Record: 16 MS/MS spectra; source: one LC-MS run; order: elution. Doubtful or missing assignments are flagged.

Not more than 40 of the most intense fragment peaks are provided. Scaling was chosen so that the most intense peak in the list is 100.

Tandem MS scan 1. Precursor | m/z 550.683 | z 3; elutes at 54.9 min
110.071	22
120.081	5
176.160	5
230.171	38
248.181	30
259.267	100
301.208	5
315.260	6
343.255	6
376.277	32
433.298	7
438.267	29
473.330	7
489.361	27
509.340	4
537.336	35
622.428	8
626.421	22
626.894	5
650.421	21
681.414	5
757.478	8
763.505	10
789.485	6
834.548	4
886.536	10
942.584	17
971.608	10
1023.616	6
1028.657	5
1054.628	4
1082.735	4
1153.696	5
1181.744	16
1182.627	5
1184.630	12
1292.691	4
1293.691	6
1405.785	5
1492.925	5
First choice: (tmt)-AHVILPYHLK(tmt) as its M+1 isotope
Match probability: 99%
Fragment ions:
110.071	22	imm H
120.081	5	none
176.160	5	none
230.171	38	whole tag
248.181	30	none
259.267	100	none
301.208	5	b1
315.260	6	none
343.255	6	none
376.277	32	y1
433.298	7	none
438.267	29	b2
473.330	7	none
489.361	27	y2
509.340	4	a3
537.336	35	b3
622.428	8	a4
626.421	22	y3
626.894	5	none
650.421	21	b4
681.414	5	none
757.478	8	none
763.505	10	b5
789.485	6	y4
834.548	4	none
886.536	10	y5
942.584	17	none
971.608	10	none
1023.616	6	b7
1028.657	5	none
1054.628	4	none
1082.735	4	none
1153.696	5	none
1181.744	16	none
1182.627	5	none
1184.630	12	none
1292.691	4	none
1293.691	6	none
1405.785	5	none
1492.925	5	none

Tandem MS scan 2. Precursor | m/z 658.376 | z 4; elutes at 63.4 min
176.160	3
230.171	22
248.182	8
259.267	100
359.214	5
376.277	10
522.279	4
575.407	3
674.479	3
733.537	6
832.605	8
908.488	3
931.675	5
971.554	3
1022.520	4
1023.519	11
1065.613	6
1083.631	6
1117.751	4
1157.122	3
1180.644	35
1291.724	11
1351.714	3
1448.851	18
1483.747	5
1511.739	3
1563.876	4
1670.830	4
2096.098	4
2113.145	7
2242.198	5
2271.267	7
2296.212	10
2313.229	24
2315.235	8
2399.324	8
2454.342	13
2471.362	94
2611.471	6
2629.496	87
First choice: (tmt)-EYWK(tmt)DGNC(cam)WVVK(tmt)K(tmt) as its M+2 isotope
Match probability: 99%
Fragment ions:
176.160	3	none
230.171	22	whole tag
248.182	8	none
259.267	100	none
359.214	5	b1
376.277	10	y1
522.279	4	b2
575.407	3	none
674.479	3	none
733.537	6	y2
832.605	8	y3
908.488	3	none
931.675	5	y4
971.554	3	none
1022.520	4	none
1023.519	11	none
1065.613	6	b4
1083.631	6	none
1117.751	4	y5
1157.122	3	none
1180.644	35	b5
1291.724	11	none
1351.714	3	b7
1448.851	18	y8
1483.747	5	a8
1511.739	3	b8
1563.876	4	y9
1670.830	4	none
2096.098	4	none
2113.145	7	none
2242.198	5	none
2271.267	7	none
2296.212	10	none
2313.229	24	none
2315.235	8	none
2399.324	8	none
2454.342	13	none
2471.362	94	none
2611.471	6	none
2629.496	87	none

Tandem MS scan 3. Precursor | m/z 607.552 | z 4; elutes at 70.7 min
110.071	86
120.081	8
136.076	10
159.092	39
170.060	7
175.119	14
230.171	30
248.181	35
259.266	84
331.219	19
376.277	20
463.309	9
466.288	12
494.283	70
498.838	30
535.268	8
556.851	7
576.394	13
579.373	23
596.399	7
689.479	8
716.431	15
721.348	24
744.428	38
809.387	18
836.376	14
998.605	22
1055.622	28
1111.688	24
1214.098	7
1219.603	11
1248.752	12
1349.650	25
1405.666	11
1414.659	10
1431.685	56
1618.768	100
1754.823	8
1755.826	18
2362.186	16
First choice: (tmt)-TYLHWM(ox)ENIRDWC(cam)ISR as its M+2 isotope
Match probability: 85%
Other contenders: (tmt)-TYLHW(ox)MENIRDWC(cam)ISR as its M+2 isotope (confidence 10%)
These differ only in where the modification sits.
Fragment ions, taking the likeliest candidate:
110.071	86	imm H
120.081	8	none
136.076	10	imm Y
159.092	39	imm W
170.060	7	none
175.119	14	y1
230.171	30	whole tag
248.181	35	none
259.266	84	none
331.219	19	b1
376.277	20	none
463.309	9	none
466.288	12	a2
494.283	70	b2
498.838	30	none
535.268	8	y4
556.851	7	none
576.394	13	none
579.373	23	a3
596.399	7	none
689.479	8	none
716.431	15	a4
721.348	24	y5
744.428	38	b4
809.387	18	none
836.376	14	y6
998.605	22	none
1055.622	28	none
1111.688	24	none
1214.098	7	none
1219.603	11	y9
1248.752	12	none
1349.650	25	none
1405.666	11	none
1414.659	10	none
1431.685	56	y11-CH4SO
1618.768	100	none
1754.823	8	y13-CH4SO
1755.826	18	y13-CH4SO iso1
2362.186	16	none

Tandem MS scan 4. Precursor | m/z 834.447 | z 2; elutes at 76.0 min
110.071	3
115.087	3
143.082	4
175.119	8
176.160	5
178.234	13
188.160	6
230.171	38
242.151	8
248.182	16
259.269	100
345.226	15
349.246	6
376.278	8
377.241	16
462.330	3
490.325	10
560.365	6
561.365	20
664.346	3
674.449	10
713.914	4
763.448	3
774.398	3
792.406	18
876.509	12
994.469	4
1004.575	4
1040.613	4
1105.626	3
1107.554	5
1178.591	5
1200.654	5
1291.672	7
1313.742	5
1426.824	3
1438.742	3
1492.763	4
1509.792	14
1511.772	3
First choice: (tmt)-FLALSDQTW(diox)GLR
Match probability: 90%
Fragment ions:
110.071	3	none
115.087	3	none
143.082	4	none
175.119	8	y1
176.160	5	none
178.234	13	none
188.160	6	none
230.171	38	whole tag
242.151	8	none
248.182	16	none
259.269	100	none
345.226	15	y3
349.246	6	a1
376.278	8	none
377.241	16	b1
462.330	3	a2
490.325	10	b2
560.365	6	none
561.365	20	b3
664.346	3	y5
674.449	10	b4
713.914	4	none
763.448	3	none
774.398	3	y6-H2O
792.406	18	y6
876.509	12	b6
994.469	4	y8
1004.575	4	b7
1040.613	4	none
1105.626	3	b8
1107.554	5	y9
1178.591	5	y10
1200.654	5	none
1291.672	7	y11
1313.742	5	none
1426.824	3	none
1438.742	3	none
1492.763	4	none
1509.792	14	none
1511.772	3	none

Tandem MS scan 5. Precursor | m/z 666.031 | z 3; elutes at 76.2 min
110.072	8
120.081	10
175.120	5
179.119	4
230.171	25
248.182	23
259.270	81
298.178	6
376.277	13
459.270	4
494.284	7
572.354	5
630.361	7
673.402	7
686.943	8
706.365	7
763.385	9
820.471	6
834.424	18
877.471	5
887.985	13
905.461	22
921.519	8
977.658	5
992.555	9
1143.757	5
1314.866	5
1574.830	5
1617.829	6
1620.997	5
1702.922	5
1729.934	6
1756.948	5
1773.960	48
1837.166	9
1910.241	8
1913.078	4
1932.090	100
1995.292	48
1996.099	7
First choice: (tmt)-YTPN(deam)GAAVATFTLAVNR
Match probability: 98%
Fragment ions:
110.072	8	none
120.081	10	imm F
175.120	5	y1
179.119	4	none
230.171	25	whole tag
248.182	23	none
259.270	81	none
298.178	6	none
376.277	13	none
459.270	4	y4
494.284	7	b2
572.354	5	y5
630.361	7	none
673.402	7	y6
686.943	8	none
706.365	7	b4
763.385	9	b5
820.471	6	y7
834.424	18	b6
877.471	5	a7
887.985	13	none
905.461	22	b7
921.519	8	y8
977.658	5	none
992.555	9	y9
1143.757	5	none
1314.866	5	none
1574.830	5	none
1617.829	6	none
1620.997	5	none
1702.922	5	none
1729.934	6	none
1756.948	5	none
1773.960	48	none
1837.166	9	none
1910.241	8	none
1913.078	4	none
1932.090	100	none
1995.292	48	none
1996.099	7	none

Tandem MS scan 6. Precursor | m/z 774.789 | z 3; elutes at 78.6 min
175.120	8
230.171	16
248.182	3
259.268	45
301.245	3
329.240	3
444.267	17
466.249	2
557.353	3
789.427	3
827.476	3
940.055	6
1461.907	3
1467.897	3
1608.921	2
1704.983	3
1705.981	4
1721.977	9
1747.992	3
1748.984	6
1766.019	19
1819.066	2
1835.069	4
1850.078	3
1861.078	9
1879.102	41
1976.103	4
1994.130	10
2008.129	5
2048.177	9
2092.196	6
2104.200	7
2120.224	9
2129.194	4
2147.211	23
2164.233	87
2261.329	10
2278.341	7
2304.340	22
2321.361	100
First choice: not identified

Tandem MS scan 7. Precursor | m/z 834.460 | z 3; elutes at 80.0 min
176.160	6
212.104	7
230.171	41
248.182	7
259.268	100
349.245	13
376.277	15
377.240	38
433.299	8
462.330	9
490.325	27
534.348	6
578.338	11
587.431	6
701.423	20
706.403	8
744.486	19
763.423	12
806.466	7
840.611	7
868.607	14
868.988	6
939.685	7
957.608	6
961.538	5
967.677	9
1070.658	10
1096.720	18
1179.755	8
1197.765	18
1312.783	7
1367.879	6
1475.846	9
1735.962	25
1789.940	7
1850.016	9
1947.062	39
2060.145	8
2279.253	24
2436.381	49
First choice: (tmt)-FLPNPYYIESM(ox)RPLTGK(tmt) as its M+1 isotope
Match probability: 99%
Fragment ions:
176.160	6	none
212.104	7	none
230.171	41	whole tag
248.182	7	none
259.268	100	none
349.245	13	a1
376.277	15	y1
377.240	38	b1
433.299	8	y2
462.330	9	a2
490.325	27	b2
534.348	6	y3
578.338	11	none
587.431	6	none
701.423	20	b4
706.403	8	none
744.486	19	y5
763.423	12	none
806.466	7	none
840.611	7	none
868.607	14	none
868.988	6	none
939.685	7	none
957.608	6	none
961.538	5	b6
967.677	9	none
1070.658	10	y8-CH4SO
1096.720	18	none
1179.755	8	none
1197.765	18	none
1312.783	7	y10-CH4SO
1367.879	6	none
1475.846	9	y11-CH4SO
1735.962	25	y13-CH4SO
1789.940	7	none
1850.016	9	y14-CH4SO
1947.062	39	y15-CH4SO
2060.145	8	y16-CH4SO
2279.253	24	none
2436.381	49	none

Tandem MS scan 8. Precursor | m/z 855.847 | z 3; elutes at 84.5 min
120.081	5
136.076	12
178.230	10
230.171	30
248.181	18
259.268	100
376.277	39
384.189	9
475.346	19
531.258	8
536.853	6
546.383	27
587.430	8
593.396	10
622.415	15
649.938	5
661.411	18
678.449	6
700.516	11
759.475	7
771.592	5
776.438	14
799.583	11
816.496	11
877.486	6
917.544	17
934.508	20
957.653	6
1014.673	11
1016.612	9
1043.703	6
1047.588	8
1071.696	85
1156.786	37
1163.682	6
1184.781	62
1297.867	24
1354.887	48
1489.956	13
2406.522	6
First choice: (tmt)-K(tmt)LVGTGGLLGYLGTN(deam)DAVK(tmt) as its M+1 isotope
Match probability: 90%
Fragment ions:
120.081	5	none
136.076	12	imm Y
178.230	10	none
230.171	30	whole tag
248.181	18	none
259.268	100	none
376.277	39	y1
384.189	9	none
475.346	19	y2
531.258	8	none
536.853	6	none
546.383	27	y3
587.430	8	b1
593.396	10	none
622.415	15	none
649.938	5	none
661.411	18	y4
678.449	6	none
700.516	11	b2
759.475	7	b11 2+
771.592	5	a3
776.438	14	y5
799.583	11	b3
816.496	11	none
877.486	6	y6
917.544	17	none
934.508	20	y7
957.653	6	b5
1014.673	11	b6
1016.612	9	none
1043.703	6	a7
1047.588	8	y8
1071.696	85	b7
1156.786	37	a8
1163.682	6	none
1184.781	62	b8
1297.867	24	b9
1354.887	48	b10
1489.956	13	none
2406.522	6	none

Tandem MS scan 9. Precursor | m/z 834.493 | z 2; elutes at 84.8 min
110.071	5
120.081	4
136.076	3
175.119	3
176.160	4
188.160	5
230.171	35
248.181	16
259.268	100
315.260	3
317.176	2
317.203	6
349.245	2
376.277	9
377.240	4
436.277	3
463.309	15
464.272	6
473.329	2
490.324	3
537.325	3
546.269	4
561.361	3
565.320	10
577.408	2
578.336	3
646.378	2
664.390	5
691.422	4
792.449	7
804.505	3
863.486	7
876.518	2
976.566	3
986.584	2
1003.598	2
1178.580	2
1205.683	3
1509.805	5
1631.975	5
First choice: (tmt)-SFTVQALLDSK(tmt) as its M+1 isotope
Match probability: 99%
Fragment ions:
110.071	5	none
120.081	4	imm F
136.076	3	none
175.119	3	none
176.160	4	none
188.160	5	none
230.171	35	whole tag
248.181	16	none
259.268	100	none
315.260	3	none
317.176	2	none
317.203	6	b1
349.245	2	none
376.277	9	y1
377.240	4	none
436.277	3	a2
463.309	15	y2
464.272	6	b2
473.329	2	none
490.324	3	none
537.325	3	a3
546.269	4	none
561.361	3	none
565.320	10	b3
577.408	2	none
578.336	3	y3
646.378	2	b4-H2O
664.390	5	b4
691.422	4	y4
792.449	7	b5
804.505	3	y5
863.486	7	b6
876.518	2	none
976.566	3	b7
986.584	2	y7-NH3
1003.598	2	y7
1178.580	2	none
1205.683	3	none
1509.805	5	none
1631.975	5	none

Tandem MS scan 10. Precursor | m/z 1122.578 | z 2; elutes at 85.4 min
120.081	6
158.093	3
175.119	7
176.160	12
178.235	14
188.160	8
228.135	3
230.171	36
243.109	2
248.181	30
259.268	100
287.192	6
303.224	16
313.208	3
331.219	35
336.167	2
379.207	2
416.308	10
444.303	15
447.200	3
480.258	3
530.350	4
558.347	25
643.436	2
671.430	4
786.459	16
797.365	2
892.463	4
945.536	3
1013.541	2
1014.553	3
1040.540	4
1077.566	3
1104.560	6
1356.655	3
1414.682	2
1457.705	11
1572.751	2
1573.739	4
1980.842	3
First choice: (tmt)-TINIDTGC(cam)VFGNQLTGFR as its M+2 isotope
Match probability: 85%
Other contenders: (tmt)-TINIDTGC(cam)VFGN(deam)QLTGFR as its M+1 isotope (confidence 10%)
Either deamidation, or the instrument picked a heavier isotope.
Fragment ions, taking the likeliest candidate:
120.081	6	imm F
158.093	3	y1-NH3
175.119	7	y1
176.160	12	none
178.235	14	none
188.160	8	none
228.135	3	none
230.171	36	whole tag
243.109	2	none
248.181	30	none
259.268	100	none
287.192	6	none
303.224	16	a1
313.208	3	none
331.219	35	b1
336.167	2	none
379.207	2	y3
416.308	10	a2
444.303	15	b2
447.200	3	internal-FGNQ
480.258	3	y4
530.350	4	a3
558.347	25	b3
643.436	2	a4
671.430	4	b4
786.459	16	b5
797.365	2	none
892.463	4	y8
945.536	3	none
1013.541	2	none
1014.553	3	none
1040.540	4	none
1077.566	3	none
1104.560	6	b8
1356.655	3	none
1414.682	2	none
1457.705	11	none
1572.751	2	none
1573.739	4	none
1980.842	3	none

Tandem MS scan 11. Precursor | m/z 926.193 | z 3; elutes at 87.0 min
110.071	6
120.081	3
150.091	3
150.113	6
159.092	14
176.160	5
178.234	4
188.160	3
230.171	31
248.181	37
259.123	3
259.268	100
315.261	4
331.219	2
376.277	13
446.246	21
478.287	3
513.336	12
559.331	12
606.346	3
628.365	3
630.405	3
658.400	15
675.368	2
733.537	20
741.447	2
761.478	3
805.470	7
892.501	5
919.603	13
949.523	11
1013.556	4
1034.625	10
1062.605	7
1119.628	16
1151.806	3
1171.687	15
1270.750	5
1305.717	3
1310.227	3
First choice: (tmt)-TDIVFSGLGWVTVHDADK(tmt)K(tmt) as its M+1 isotope
Match probability: 99%
Fragment ions:
110.071	6	imm H
120.081	3	imm F
150.091	3	none
150.113	6	none
159.092	14	imm W
176.160	5	none
178.234	4	none
188.160	3	none
230.171	31	whole tag
248.181	37	none
259.123	3	none
259.268	100	none
315.261	4	none
331.219	2	b1
376.277	13	y1
446.246	21	b2
478.287	3	none
513.336	12	none
559.331	12	b3
606.346	3	none
628.365	3	none
630.405	3	a4
658.400	15	b4
675.368	2	none
733.537	20	y2
741.447	2	none
761.478	3	none
805.470	7	b5
892.501	5	b6
919.603	13	y4
949.523	11	b7
1013.556	4	none
1034.625	10	y5
1062.605	7	b8
1119.628	16	b9
1151.806	3	none
1171.687	15	y6
1270.750	5	y7
1305.717	3	b10
1310.227	3	none

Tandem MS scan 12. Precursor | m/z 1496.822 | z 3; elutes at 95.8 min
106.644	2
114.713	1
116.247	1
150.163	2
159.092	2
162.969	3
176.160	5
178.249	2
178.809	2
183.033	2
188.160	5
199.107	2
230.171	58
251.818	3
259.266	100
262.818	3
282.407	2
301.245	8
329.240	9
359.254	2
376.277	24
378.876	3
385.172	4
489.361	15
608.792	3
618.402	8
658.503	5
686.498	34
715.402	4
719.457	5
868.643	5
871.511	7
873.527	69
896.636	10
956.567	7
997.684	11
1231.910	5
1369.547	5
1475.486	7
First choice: (tmt)-VK(tmt)PLTPPDRPVLSIEFANYGQAEWANLM(ox)PGTEIK(tmt) as its M+3 isotope
Match probability: 55%
Other contenders: (tmt)-VK(tmt)PLTPPDRPVLSIEFANYGQAEW(ox)ANLMPGTEIK(tmt) as its M+3 isotope (confidence 15%); something unlisted (confidence 30%)
These differ only in where the modification sits.
Fragment ions, taking the likeliest candidate:
106.644	2	none
114.713	1	none
116.247	1	none
150.163	2	none
159.092	2	imm W
162.969	3	none
176.160	5	none
178.249	2	none
178.809	2	none
183.033	2	none
188.160	5	none
199.107	2	internal-TP
230.171	58	whole tag
251.818	3	none
259.266	100	none
262.818	3	none
282.407	2	none
301.245	8	a1
329.240	9	b1
359.254	2	y1-NH3
376.277	24	y1
378.876	3	none
385.172	4	internal-PGTE
489.361	15	y2
608.792	3	none
618.402	8	y3
658.503	5	a2
686.498	34	b2
715.402	4	none
719.457	5	y4
868.643	5	a4
871.511	7	none
873.527	69	y6
896.636	10	b4
956.567	7	y7-CH4SO
997.684	11	b5
1231.910	5	none
1369.547	5	none
1475.486	7	none

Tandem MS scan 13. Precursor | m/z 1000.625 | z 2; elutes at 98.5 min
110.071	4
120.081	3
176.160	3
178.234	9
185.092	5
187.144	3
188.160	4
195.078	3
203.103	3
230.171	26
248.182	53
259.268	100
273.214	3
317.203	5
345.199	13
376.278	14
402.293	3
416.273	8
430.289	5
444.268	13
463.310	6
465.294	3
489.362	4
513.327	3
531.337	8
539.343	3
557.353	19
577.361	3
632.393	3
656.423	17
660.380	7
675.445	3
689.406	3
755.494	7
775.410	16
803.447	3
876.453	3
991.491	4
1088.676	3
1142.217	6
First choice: (tmt)-DVIVVLTNLQGQIK(tmt) as its M+2 isotope
Match probability: 98%
Fragment ions:
110.071	4	none
120.081	3	none
176.160	3	none
178.234	9	none
185.092	5	none
187.144	3	none
188.160	4	none
195.078	3	none
203.103	3	none
230.171	26	whole tag
248.182	53	none
259.268	100	none
273.214	3	none
317.203	5	a1
345.199	13	b1
376.278	14	y1
402.293	3	none
416.273	8	a2
430.289	5	none
444.268	13	b2
463.310	6	none
465.294	3	none
489.362	4	y2
513.327	3	none
531.337	8	none
539.343	3	b3-H2O
557.353	19	b3
577.361	3	none
632.393	3	none
656.423	17	b4
660.380	7	none
675.445	3	none
689.406	3	none
755.494	7	b5
775.410	16	none
803.447	3	none
876.453	3	none
991.491	4	none
1088.676	3	none
1142.217	6	none

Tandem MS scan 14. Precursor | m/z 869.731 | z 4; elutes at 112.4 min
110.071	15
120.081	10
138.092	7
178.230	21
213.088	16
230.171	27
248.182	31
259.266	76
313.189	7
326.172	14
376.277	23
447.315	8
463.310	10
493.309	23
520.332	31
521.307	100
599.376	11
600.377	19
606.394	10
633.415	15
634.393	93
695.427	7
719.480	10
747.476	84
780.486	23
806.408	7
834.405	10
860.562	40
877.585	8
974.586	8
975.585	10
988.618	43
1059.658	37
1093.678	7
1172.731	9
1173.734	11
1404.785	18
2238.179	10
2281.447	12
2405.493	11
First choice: (tmt)-GPHILLQALPDIIEEHPDVMM(ox)VFIGSK(tmt) as its M+2 isotope
Match probability: 50%
Other contenders: (tmt)-GPHILLQALPDIIEEHPDVM(ox)MVFIGSK(tmt) as its M+2 isotope (confidence 40%); something unlisted (confidence 10%)
These differ only in where the modification sits.
Fragment ions, taking the likeliest candidate:
110.071	15	imm H
120.081	10	imm F
138.092	7	none
178.230	21	none
213.088	16	internal-PD
230.171	27	whole tag
248.182	31	none
259.266	76	none
313.189	7	internal-LQA
326.172	14	internal-LPD
376.277	23	y1
447.315	8	none
463.310	10	y2
493.309	23	a3
520.332	31	y3
521.307	100	b3
599.376	11	none
600.377	19	none
606.394	10	a4
633.415	15	y4
634.393	93	b4
695.427	7	none
719.480	10	a5
747.476	84	b5
780.486	23	y5
806.408	7	none
834.405	10	none
860.562	40	b6
877.585	8	none
974.586	8	none
975.585	10	none
988.618	43	b7
1059.658	37	b8
1093.678	7	none
1172.731	9	b9
1173.734	11	b9 iso1
1404.785	18	y11-CH4SO
2238.179	10	y18-CH4SO
2281.447	12	none
2405.493	11	none

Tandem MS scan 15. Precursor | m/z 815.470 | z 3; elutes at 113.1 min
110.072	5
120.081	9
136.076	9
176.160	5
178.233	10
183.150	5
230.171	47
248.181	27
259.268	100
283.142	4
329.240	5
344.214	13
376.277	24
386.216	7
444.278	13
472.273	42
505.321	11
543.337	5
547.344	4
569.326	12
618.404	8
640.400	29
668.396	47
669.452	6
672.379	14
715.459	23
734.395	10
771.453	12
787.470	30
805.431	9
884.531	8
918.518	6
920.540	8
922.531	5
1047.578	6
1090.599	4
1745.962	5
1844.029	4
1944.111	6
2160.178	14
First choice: (tmt)-VFEEALEQAIEVLK(tmt)PGGR as its M+1 isotope
Match probability: 85%
Other contenders: something unlisted (confidence 15%)
Fragment ions:
110.072	5	none
120.081	9	imm F
136.076	9	none
176.160	5	none
178.233	10	none
183.150	5	none
230.171	47	whole tag
248.181	27	none
259.268	100	none
283.142	4	none
329.240	5	b1
344.214	13	none
376.277	24	none
386.216	7	y4
444.278	13	none
472.273	42	none
505.321	11	none
543.337	5	none
547.344	4	none
569.326	12	none
618.404	8	none
640.400	29	none
668.396	47	none
669.452	6	none
672.379	14	none
715.459	23	none
734.395	10	b4
771.453	12	none
787.470	30	none
805.431	9	b5
884.531	8	none
918.518	6	b6
920.540	8	none
922.531	5	none
1047.578	6	none
1090.599	4	none
1745.962	5	none
1844.029	4	none
1944.111	6	none
2160.178	14	none

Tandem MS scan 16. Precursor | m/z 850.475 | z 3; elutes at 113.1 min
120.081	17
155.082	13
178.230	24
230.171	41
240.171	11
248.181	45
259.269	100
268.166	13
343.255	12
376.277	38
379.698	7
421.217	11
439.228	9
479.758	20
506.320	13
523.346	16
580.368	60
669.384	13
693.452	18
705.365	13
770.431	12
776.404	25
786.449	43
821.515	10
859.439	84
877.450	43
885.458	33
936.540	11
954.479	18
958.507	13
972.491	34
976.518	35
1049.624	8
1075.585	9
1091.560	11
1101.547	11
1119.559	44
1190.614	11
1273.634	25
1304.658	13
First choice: (tmt)-IYYTDSFPGIILDQLGFK(tmt) as its M+1 isotope
Match probability: 99%
Fragment ions:
120.081	17	imm F
155.082	13	none
178.230	24	none
230.171	41	whole tag
240.171	11	none
248.181	45	none
259.269	100	none
268.166	13	internal-PGI
343.255	12	b1
376.277	38	y1
379.698	7	none
421.217	11	none
439.228	9	none
479.758	20	none
506.320	13	b2
523.346	16	y2
580.368	60	y3
669.384	13	b3
693.452	18	y4
705.365	13	none
770.431	12	b4
776.404	25	none
786.449	43	none
821.515	10	y5
859.439	84	none
877.450	43	none
885.458	33	b5
936.540	11	y6
954.479	18	b6-H2O
958.507	13	none
972.491	34	b6
976.518	35	none
1049.624	8	y7
1075.585	9	none
1091.560	11	a7
1101.547	11	b7-H2O
1119.559	44	b7
1190.614	11	none
1273.634	25	b9
1304.658	13	none

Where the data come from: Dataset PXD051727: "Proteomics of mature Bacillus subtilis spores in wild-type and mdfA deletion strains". Sample species: Bacillus subtilis PY79. Sample conditions: strain: PY79; material: mature spores; extract: high pH reversed-phase peptide fraction; fraction: 7. Digest: trypsin. Instrument for these spectra: Orbitrap Fusion.